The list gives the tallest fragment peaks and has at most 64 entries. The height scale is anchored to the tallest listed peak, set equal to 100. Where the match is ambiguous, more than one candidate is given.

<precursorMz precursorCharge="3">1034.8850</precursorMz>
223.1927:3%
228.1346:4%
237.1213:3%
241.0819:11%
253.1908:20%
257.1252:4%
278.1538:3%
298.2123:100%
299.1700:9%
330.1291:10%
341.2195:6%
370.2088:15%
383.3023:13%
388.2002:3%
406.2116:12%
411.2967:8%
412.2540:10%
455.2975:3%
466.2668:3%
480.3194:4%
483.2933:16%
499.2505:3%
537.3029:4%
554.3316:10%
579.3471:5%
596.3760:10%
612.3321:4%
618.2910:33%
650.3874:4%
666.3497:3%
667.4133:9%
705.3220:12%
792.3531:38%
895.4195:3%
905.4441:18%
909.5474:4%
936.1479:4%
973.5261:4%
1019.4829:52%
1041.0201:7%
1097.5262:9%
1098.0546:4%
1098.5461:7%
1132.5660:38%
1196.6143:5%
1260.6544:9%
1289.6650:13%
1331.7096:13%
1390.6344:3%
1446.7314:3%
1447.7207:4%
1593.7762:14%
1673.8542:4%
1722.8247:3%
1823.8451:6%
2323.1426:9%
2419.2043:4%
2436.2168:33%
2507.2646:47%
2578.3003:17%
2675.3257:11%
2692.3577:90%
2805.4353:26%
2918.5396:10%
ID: IALINAALEIEKTEFDAKINISSPDQMK (confident)
Modifications: none | Bonds covered: 22 of 27 | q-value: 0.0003 | Observed mass: 3101.633 Da | Order not fixed by the main ion series: I1-A2, E11-T13, P24-D25, M27-K28
Fragment annotation: y2 (278.1538); y3 (406.2116); y5 (618.2910); y6 (705.3220); y7 (792.3531); y8 (905.4441); y9 (1019.4829); y10 (1132.5660); y11 (1260.6544); y12 (1331.7096); y12^2 (666.3497); y13 (1446.7314); y14 (1593.7762); y15 (1722.8247); y18^2 (1041.0201); y20 (2323.1426); y21 (2436.2168); y22 (2507.2646); y23 (2578.3003); y23^2 (1289.6650); y24 (2692.3577); y25 (2805.4353); y26 (2918.5396); b3 (298.2123); b4 (411.2967); b6 (596.3760); b7 (667.4133); b9 (909.5474); y3-H2O (388.2002); y21-NH3 (2419.2043); y24-NH3 (2675.3257); b6-NH3 (579.3471); b7-NH3 (650.3874); a4 (383.3023); internal IN (228.1346); internal NAA (257.1252); internal INA (299.1700); internal LIN (341.2195); internal INAA (370.2088); internal ALIN (412.2540)

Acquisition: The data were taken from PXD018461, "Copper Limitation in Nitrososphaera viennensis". The sample was taken from Nitrososphaera viennensis EN76. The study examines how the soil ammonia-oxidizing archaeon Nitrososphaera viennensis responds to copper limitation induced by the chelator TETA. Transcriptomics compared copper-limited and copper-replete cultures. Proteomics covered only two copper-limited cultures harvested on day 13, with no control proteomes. Experimental condition: strain: EN76; material: cells; treatment: copper limitation (TETA chelator); time: 13 days; extract: TRIzol protein extract. The proteins had been digested by trypsin. Instrument = Q Exactive Plus. Charge deconvolution was applied to those fragments whose charge was readable.